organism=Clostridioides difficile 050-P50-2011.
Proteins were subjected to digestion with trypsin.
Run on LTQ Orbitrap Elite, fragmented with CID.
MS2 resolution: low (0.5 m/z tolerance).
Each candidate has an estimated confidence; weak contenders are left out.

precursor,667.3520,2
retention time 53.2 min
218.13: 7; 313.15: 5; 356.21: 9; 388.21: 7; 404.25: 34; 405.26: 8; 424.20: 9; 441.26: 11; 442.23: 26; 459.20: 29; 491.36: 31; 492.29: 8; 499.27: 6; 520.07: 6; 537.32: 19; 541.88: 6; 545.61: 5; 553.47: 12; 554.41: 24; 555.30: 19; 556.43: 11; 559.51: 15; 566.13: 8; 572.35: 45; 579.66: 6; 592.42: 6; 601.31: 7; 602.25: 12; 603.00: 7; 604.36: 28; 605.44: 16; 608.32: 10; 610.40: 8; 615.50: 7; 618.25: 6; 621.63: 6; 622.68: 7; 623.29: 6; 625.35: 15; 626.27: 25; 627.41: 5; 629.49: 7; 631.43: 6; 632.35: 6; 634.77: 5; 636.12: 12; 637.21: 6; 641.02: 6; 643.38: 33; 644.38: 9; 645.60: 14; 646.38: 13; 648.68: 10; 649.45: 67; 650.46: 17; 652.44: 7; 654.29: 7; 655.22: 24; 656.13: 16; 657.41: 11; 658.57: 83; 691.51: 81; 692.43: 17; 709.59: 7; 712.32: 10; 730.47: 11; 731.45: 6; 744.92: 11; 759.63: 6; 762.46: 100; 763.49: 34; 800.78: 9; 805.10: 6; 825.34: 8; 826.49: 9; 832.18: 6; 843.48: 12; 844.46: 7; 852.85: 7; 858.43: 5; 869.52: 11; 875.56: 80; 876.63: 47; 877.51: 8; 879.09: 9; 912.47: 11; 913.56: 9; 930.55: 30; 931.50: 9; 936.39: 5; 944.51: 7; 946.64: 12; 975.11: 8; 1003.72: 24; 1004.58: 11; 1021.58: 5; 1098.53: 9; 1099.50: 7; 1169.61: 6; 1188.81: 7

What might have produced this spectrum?
DTNGALASLSSVAK (0.99)

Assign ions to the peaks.
y_2 = 218.13 | y_4 = 404.25 | y_5 = 491.36 | y_6 = 604.36 | y_7 = 691.51 | y_8 = 762.46 | y_9 = 875.56 | y_10 = 946.64 | y_11 = 1003.72 | y_12++ = 559.51 | b_4 = 388.21 | b_5 = 459.20 | b_6 = 572.35 | b_7 = 643.38 | b_8 = 730.47 | b_9 = 843.48 | b_10 = 930.55 | b_3-H2O = 313.15 | b_5-H2O = 441.26 | b_5-NH3 = 442.23 | b_6-H2O = 554.41 | b_7-H2O = 625.35 | b_7-NH3 = 626.27 | b_8-H2O = 712.32 | b_9-NH3 = 826.49 | b_10-H2O = 912.47 | b_12-H2O = 1098.53 | b_13-H2O = 1169.61 | precursor-H2O++ = 658.57 | y_4 isotope = 405.26 | y_5 isotope = 492.29 | b_7-NH3 isotope = 627.41 | b_7 isotope = 644.38 | y_7 isotope = 692.43 | b_8 isotope = 731.45 | y_8 isotope = 763.49 | b_9 isotope = 844.46 | y_9 isotope = 876.63 | b_10 isotope = 931.50 | y_11 isotope = 1004.58

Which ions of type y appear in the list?
y2, y4, y5, y6, y7, y8, y9, y10, y11 and y12.

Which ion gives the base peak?
m/z 762.46 corresponds to y_8, i.e. the last 8 residues (ASLSSVAK), charge 1+.

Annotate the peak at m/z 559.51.
m/z 559.51 = y_12++; the last 12 residues (NGALASLSSVAK), charge 2+.

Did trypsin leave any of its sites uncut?
No missed cleavages.